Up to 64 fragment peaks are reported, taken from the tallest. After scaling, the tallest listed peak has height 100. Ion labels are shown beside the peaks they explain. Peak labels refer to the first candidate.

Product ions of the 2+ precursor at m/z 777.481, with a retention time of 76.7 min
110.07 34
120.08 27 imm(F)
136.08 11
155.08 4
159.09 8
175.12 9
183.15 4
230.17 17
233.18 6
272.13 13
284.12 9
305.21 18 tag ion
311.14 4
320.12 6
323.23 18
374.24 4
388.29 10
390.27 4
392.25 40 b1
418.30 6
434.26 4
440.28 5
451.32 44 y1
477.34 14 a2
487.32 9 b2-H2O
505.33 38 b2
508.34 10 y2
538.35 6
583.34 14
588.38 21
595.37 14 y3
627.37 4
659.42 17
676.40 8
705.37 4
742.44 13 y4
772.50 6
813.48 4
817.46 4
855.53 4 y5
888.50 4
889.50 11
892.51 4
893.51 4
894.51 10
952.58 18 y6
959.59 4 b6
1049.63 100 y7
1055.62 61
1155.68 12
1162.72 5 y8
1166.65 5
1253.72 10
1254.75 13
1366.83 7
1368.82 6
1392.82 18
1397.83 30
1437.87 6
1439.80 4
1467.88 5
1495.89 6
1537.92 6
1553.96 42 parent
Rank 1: [+304.2071]-SIPPLFSGK[+304.2071], 0.99
Modifications: a TMTpro tag on the N-terminus and a TMTpro tag on K9 | Formula: C61[13C]14H122N12[15N]4O18 | Calculated mass: 1552.9474 Da | From protein: Sacsin (Sacs, D4A1D3) | Neutral mass: 1552.947 Da | Residues whose order the peaks leave open: none

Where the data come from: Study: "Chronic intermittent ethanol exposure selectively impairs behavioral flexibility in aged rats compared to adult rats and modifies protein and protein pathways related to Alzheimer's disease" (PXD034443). Sampled organism(s): Rattus norvegicus. Recorded for this sample: material: hippocampus; time: young adult (8 weeks old at start); tmt mix: ethanol gavage and water gavage rats; fraction: 21. Peptides were generated by digestion with trypsin. The spectra were recorded on Q Exactive HF.